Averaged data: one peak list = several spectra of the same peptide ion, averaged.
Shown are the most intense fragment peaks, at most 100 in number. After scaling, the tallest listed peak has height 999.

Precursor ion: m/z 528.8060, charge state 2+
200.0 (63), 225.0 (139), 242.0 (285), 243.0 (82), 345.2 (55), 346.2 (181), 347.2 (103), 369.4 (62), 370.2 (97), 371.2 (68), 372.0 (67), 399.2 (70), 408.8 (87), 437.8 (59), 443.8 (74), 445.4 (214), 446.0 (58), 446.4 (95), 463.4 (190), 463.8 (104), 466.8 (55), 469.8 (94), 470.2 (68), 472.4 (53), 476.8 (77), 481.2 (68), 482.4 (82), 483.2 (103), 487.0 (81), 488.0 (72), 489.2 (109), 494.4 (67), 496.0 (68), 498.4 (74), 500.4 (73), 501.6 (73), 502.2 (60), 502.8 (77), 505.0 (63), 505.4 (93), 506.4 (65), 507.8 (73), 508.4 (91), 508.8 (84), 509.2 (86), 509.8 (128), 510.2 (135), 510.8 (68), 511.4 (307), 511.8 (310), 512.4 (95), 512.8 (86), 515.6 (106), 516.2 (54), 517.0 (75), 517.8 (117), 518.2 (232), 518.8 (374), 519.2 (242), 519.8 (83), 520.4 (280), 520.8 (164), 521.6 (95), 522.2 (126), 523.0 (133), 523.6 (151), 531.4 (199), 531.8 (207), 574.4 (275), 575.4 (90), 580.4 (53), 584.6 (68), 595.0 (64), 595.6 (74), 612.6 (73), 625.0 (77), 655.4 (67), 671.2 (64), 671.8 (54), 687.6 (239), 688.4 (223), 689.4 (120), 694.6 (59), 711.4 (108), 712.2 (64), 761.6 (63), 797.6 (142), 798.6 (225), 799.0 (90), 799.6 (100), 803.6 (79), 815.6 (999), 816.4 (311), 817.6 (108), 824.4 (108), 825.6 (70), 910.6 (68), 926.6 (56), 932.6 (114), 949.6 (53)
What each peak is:
y3 346.2
y4 445.4
y5 574.4
y6 687.6
y7 815.6
b3 370.2
b4 483.2
b5 612.6
b6 711.4
b8 910.6
y8-17 926.6
b6-17 694.6
y5 13C 575.4
y7 13C 816.4
Assignment: LQQLEVAQK
Confidence in the match: 0.99
Competing matches: none found
Modified residues: none
Elemental formula: C46H81N13O15
Monoisotopic mass: 1055.5975 Da
Intensity explained: 24%
Bonds covered: 6 of 8

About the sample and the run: The sample was sourced from Danio rerio. How were the ions fragmented? By CID. The fragment scans are low resolution (about ±0.5 m/z).